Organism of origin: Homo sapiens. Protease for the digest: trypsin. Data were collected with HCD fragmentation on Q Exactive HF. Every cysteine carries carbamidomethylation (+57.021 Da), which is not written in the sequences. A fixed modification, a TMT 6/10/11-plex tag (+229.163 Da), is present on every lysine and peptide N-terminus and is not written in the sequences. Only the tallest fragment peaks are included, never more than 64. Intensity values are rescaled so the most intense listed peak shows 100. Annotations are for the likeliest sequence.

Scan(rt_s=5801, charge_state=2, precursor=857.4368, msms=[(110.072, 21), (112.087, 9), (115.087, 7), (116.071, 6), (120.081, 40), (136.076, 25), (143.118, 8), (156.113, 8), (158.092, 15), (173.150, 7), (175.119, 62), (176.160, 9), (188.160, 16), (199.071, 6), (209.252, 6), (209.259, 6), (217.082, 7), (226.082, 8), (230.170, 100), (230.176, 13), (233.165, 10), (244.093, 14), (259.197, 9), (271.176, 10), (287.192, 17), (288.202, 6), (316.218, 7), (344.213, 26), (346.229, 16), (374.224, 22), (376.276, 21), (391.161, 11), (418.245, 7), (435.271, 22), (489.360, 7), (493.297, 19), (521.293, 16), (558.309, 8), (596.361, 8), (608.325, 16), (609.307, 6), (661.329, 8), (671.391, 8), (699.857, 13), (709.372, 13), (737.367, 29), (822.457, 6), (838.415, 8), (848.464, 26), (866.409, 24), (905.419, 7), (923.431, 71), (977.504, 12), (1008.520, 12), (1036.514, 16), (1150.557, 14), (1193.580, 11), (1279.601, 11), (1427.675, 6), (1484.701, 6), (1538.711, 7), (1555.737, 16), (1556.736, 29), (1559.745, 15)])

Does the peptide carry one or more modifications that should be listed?
Yes. Present: deamidation on Q6.

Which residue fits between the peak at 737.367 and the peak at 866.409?
Here the gap is 129.042, a match for glutamine (Q) with deamidation with its residue mass of 129.043.

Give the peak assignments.
m/z 112.09: immonium R-NH3
m/z 120.08: immonium F
m/z 158.09: y1-NH3
m/z 175.12: y1
m/z 199.07: int SE-H2O
m/z 217.08: int SE
m/z 226.08: int NE-H2O
m/z 230.17: cleaved tag
m/z 244.09: int NE
m/z 259.20: a1
m/z 271.18: y2-NH3
m/z 287.19: b1
m/z 288.20: y2
m/z 346.23: a2
m/z 374.22: b2
m/z 391.16: int NEF
m/z 418.25: y3-NH3
m/z 435.27: y3
m/z 493.30: a3
m/z 521.29: b3
m/z 608.33: b4
m/z 661.33: y5-NH3
m/z 709.37: a5
m/z 737.37: b5
m/z 838.42: a6
m/z 848.46: y7
m/z 866.41: b6
m/z 905.42: b7-H2O
m/z 923.43: b7
m/z 977.50: y8
m/z 1008.52: a8
m/z 1036.51: b8
m/z 1150.56: b9
m/z 1193.58: y10
m/z 1279.60: b10
m/z 1427.68: y12

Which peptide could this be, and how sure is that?
GSFSEQ(deam)GINEFLR (confidence 99%)

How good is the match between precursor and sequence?
Since the calculated m/z is 857.4359, the error works out to +1.0 ppm.

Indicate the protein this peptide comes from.
Protein disulfide-isomerase A6 (PDIA6, Q15084), residues 374 to 386.

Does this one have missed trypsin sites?
None.

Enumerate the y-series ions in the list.
y1, y2, y3, y7, y8, y10 and y12.